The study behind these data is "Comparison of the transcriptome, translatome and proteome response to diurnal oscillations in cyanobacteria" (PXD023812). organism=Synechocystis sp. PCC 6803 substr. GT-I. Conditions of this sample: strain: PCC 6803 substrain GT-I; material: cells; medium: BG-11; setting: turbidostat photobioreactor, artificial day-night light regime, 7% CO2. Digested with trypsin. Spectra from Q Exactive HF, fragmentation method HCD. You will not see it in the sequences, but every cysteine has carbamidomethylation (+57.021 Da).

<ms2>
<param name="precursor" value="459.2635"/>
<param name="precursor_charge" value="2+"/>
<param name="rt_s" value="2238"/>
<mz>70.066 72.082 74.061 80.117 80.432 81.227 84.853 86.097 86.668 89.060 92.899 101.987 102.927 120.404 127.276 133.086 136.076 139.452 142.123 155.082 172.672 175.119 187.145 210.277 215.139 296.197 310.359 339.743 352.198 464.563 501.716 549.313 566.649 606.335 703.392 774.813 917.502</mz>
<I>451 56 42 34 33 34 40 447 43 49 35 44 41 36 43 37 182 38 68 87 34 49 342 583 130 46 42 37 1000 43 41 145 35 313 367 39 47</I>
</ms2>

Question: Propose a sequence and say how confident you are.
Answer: LTPGFNLR
Reliability: probable
Alternatives: nothing close

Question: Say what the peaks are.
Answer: 70.07 imm(P), 74.06 imm(T), 86.10 imm(L/I), 155.08 int PG, 175.12 y1, 187.15 a2, 215.14 b2, 352.20 y6++, 549.31 y4, 606.34 y5, 703.39 y6

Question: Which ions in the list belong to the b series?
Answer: b2.

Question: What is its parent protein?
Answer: Slr7060 protein (slr7060, Q6ZED8), residues 478 to 485.

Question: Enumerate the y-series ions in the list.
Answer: y1, y4, y5 and y6.